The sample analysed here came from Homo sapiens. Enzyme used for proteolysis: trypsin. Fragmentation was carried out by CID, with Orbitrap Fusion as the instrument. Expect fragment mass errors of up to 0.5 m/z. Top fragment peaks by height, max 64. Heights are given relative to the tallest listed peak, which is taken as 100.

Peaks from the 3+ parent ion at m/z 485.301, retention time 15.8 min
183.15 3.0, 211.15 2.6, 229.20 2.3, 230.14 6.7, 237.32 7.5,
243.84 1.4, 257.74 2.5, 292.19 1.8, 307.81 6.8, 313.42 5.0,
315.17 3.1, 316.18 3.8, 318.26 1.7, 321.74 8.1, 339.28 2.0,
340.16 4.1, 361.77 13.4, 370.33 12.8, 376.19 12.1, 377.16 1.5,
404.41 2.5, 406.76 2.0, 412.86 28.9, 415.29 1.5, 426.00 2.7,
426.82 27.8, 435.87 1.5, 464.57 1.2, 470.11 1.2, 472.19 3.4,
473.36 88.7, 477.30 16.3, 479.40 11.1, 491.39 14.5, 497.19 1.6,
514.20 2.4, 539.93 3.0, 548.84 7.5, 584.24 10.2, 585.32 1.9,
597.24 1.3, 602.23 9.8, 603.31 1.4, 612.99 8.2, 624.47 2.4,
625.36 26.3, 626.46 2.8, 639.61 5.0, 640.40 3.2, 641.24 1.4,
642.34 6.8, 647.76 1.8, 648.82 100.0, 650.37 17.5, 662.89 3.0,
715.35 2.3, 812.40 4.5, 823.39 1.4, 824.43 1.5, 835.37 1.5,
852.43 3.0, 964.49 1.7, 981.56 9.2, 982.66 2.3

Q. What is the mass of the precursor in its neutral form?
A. Neutral mass: 1452.881 Da; formula: (m/z − 1.00728) × 3.

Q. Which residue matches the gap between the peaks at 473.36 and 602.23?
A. Peak-to-peak difference 128.87; matches glutamate (E), residue mass 129.04.

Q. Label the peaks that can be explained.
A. 376.19: y(1) +K(tmt); 473.36: y(2) +P; 602.23: y(3) +E; 715.35: y(4) +L; 812.40: y(5) +P; 229.20: b(2) 2+ +(tmt)-AR; 514.20: b(3) +G; 257.74: b(3) 2+; 642.34: b(4) +Q; 321.74: b(4) 2+; 370.33: b(5) 2+ +P; 852.43: b(6) +L; 426.82: b(6) 2+; 981.56: b(7) +E; 491.39: b(7) 2+; 539.93: b(8) 2+ +P; 584.24: y(3)-H2O; 479.40: p-H2O 3+; 377.16: y(1) isotope; 585.32: y(3)-H2O isotope; 603.31: y(3) isotope; 982.66: b(7) isotope

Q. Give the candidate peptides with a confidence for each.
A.
1. (tmt)-ARGQPLEPK(tmt) (confidence 99%)